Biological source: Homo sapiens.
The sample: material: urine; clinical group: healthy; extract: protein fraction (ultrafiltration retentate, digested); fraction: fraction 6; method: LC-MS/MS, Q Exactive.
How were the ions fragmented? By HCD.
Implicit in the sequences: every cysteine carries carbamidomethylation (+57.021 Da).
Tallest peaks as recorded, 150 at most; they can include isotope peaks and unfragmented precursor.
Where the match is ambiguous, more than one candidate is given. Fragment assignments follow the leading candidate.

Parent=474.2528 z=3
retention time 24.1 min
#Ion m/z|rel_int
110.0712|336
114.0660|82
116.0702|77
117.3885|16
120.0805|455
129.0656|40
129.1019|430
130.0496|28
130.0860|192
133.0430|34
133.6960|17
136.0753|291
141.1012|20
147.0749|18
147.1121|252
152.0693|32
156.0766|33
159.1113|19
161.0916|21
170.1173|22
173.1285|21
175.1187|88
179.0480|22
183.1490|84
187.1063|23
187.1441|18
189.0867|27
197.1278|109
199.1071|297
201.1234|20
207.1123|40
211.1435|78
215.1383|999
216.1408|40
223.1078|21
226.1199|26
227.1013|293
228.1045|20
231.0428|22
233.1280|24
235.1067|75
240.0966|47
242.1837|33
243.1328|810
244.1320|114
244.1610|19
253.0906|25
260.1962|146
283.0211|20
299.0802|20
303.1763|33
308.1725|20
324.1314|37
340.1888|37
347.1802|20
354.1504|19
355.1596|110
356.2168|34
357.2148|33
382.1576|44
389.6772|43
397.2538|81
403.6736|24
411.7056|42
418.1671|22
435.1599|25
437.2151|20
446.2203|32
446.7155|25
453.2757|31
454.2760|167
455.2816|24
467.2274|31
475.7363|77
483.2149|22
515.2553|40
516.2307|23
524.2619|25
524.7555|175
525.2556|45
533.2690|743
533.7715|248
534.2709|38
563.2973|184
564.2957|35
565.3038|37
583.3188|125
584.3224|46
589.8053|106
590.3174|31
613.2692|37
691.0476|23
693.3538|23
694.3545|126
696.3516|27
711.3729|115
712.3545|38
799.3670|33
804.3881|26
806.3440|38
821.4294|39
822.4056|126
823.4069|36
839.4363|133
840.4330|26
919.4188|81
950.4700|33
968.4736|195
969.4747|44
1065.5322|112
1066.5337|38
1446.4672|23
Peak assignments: 147.1121 (y1) | 260.1962 (y2) | 397.2538 (y3) | 454.2760 (y4) | 583.3188 (y5) | 711.3729 (y6) | 839.4363 (y7) | 968.4736 (y8) | 1065.5322 (y9) | 533.2690 (y9++) | 589.8053 (y10++) | 243.1328 (b2) | 356.2168 (b3) | 453.2757 (b4) | 129.1019 (y1-H2O) | 130.0860 (y1-NH3) | 242.1837 (y2-H2O) | 565.3038 (y5-H2O) | 694.3545 (y6-NH3) | 821.4294 (y7-H2O) | 822.4056 (y7-NH3) | 411.7056 (y7-NH3++) | 950.4700 (y8-H2O) | 524.2619 (y9-H2O++) | 524.7555 (y9-NH3++) | 215.1383 (a2) | 183.1490 (LP-CO internal) | 199.1071 (PE-CO internal) | 211.1435 (LP internal) | 227.1013 (PE internal) | 308.1725 (GHL internal) | 324.1314 (EGH internal) | 355.1596 (PEQ internal) | 437.2151 (EGHL internal) | 483.2149 (PEQQ internal) | 110.0712 (imm H) | 216.1408 (a2 M+1) | 228.1045 (PE internal M+1) | 455.2816 (y4 M+1) | 525.2556 (y9-NH3++ M+1) | 533.7715 (y9++ M+1) | 534.2709 (y9++ M+2) | 584.3224 (y5 M+1) | 823.4069 (y7-NH3 M+1) | 840.4330 (y7 M+1) | 969.4747 (y8 M+1) | 1066.5337 (y9 M+1)
Best hit: LELPEQQEGHLK
Est. probability: 0.99
Other possibilities: nothing close
Calculated monoisotopic mass: 1419.7358 Da; Mass error: +0.5 ppm; Bonds covered: 10 of 11; From protein: Involucrin (IVL, P07476); Taxon: Homo sapiens; Neutral mass: 1419.737 Da; Order taken from the database: L1-E2